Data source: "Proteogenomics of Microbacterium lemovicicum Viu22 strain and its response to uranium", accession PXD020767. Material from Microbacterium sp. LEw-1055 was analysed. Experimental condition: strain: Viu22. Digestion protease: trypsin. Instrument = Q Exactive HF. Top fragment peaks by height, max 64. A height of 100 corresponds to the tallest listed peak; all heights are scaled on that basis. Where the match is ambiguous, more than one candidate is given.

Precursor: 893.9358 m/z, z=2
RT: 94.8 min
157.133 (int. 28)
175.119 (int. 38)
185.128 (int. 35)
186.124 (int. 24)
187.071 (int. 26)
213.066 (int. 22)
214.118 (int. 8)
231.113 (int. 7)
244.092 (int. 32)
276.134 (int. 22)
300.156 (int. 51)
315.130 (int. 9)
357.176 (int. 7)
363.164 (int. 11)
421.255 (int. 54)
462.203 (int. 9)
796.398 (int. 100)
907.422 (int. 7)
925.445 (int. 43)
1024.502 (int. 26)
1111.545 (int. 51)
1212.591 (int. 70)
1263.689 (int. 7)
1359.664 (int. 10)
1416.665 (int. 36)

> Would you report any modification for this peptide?
Modifications to report: none.

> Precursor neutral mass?
1785.857 Da, where the mass equals 2 times (m/z − 1.00728).

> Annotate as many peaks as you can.
a2 = 157.133; y1 = 175.119; b2 = 185.128; AD internal = 187.071; DAG internal = 244.092; AGF internal = 276.134; b3 = 300.156; ADAG internal = 315.130; y3 = 421.255; y6 = 796.398; y7-H2O = 907.422; y7 = 925.445; y8 = 1024.502; y9 = 1111.545; y10 = 1212.591; y11 = 1359.664; y12 = 1416.665

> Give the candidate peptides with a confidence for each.
IADAGFTSVEPYDFVR
Assignment confidence: 0.99

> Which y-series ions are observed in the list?
y1, y3, y6, y7, y8, y9, y10, y11 and y12.